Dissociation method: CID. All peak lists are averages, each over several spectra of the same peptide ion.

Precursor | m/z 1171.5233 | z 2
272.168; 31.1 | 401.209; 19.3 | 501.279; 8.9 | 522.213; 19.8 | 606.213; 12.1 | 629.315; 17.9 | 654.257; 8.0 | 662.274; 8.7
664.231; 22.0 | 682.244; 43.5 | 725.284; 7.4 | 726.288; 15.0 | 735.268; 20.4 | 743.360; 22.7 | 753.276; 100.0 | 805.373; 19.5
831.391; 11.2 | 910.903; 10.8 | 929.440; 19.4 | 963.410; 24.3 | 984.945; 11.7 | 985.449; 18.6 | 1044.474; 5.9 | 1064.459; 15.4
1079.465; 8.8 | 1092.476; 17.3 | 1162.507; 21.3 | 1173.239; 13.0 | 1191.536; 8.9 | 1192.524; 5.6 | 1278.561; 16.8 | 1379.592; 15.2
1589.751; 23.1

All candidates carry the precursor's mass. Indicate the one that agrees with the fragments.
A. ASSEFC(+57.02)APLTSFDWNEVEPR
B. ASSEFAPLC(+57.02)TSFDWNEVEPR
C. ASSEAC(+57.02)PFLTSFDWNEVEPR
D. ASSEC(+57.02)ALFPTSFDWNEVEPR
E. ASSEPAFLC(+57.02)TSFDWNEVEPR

Selected: A, ASSEFC(+57.02)APLTSFDWNEVEPR. Ion matches (b and y): 17 for A, 14 for B, 13 for C, 13 for D and 12 for E.

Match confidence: 99%
Peaks accounted for: {"272.17": "y(2)", "401.21": "y(3)", "522.21": "b(5)", "629.32": "y(5)", "654.26": "a(6)", "664.23": "b(6)-H2O", "682.24": "b(6)", "725.28": "a(7)", "735.27": "b(7)-H2O", "743.36": "y(6)", "753.28": "b(7)", "910.90": "y(15)++", "929.44": "y(7)", "963.41": "b(9)", "1044.47": "y(8)", "1064.46": "b(10)", "1092.48": "y(18)++", "1162.51": "p-H2O++", "1191.54": "y(9)", "1192.52": "y(9) isotope", "1278.56": "y(10)", "1379.59": "y(11)", "1589.75": "y(13)"}